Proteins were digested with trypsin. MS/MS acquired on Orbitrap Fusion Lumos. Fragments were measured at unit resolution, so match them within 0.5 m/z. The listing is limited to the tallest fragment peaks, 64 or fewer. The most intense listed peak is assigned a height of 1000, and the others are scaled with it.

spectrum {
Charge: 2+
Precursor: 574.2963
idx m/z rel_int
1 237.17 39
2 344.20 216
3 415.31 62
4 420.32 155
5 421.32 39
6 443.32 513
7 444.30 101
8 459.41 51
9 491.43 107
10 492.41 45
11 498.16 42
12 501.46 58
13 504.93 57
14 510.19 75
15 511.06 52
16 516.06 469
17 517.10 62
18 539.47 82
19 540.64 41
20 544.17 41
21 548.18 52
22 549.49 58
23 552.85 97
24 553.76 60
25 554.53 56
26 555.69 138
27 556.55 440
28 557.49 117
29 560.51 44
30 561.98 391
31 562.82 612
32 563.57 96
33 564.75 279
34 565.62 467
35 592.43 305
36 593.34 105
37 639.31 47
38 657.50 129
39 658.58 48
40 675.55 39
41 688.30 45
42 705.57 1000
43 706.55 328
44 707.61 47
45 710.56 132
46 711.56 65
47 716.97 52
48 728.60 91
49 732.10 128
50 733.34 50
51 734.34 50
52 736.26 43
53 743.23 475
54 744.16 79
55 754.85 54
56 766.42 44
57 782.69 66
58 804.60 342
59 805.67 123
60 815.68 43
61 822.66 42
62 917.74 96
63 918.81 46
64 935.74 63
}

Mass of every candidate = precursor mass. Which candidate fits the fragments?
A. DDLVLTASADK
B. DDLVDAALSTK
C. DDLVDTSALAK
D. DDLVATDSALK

A
Tally of matched b and y ions: 14 for A, 7 for B, 7 for C and 7 for D.

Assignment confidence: 99%
Annotation: 705.57: y(7), 443.32: b(4), 565.62: precursor-H2O^2, 556.55: b(5), 804.60: y(8), 706.55: y(7) M+1, 592.43: y(6), 344.20: b(3), 420.32: y(4), 710.56: b(7)-H2O, 657.50: b(6), 805.67: y(8) M+1, 557.49: b(5) M+1, 491.43: y(5), 593.34: y(6) M+1, 444.30: b(4) M+1, 917.74: y(9), 728.60: b(7), 711.56: b(7)-H2O M+1, 415.31: a(4), 459.41: y(9)^2, 658.58: b(6) M+1, 918.81: y(9) M+1, 492.41: y(5) M+1, 815.68: b(8), 421.32: y(4) M+1